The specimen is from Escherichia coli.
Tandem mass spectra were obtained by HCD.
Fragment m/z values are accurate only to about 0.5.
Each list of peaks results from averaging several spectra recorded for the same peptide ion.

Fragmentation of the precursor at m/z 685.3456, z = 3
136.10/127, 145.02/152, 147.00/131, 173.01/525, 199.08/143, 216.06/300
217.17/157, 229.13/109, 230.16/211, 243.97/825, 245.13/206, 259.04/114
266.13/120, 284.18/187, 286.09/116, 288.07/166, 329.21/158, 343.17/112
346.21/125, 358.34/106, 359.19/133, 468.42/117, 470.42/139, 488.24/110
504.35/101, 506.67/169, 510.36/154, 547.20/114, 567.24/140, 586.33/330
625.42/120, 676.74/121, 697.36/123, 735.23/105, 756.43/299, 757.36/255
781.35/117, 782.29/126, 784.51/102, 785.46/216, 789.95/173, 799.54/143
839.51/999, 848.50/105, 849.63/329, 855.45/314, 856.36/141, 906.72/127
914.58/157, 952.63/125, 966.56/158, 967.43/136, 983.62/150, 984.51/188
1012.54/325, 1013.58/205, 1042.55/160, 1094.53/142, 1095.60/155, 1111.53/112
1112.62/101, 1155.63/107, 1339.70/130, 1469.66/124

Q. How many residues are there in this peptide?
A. Peptide length = 18 residues.

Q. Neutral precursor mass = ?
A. Mass (neutral) 2053.015 Da, computed as (m/z − 1.00728) × 3.

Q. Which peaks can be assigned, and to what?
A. 145.02: a2; 147.00: y1; 173.01: b2; 199.08: y3++; 216.06: a3; 243.97: b3; 266.13: y2-H2O; 284.18: y2; 329.21: a4; 510.36: y4; 586.33: b6; 625.42: y5; 697.36: b7-H2O; 735.23: y12++; 756.43: y6; 789.95: y13-H2O++; 849.63: y14++; 855.45: y7; 856.36: y7 13C; 983.62: y8; 1094.53: y9-NH3; 1111.53: y9; 1339.70: y11

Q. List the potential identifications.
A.
* DGALTQEEVQQVMDLLHK: near certain

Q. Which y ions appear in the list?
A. y1, y2, y3, y4, y5, y6, y7, y8, y9, y11, y12 and y14.

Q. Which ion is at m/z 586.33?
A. Ion: b6. m/z: 586.33. Corresponds to the first 6 residues (DGALTQ), charge 1+.

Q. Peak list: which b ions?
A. b2, b3 and b6.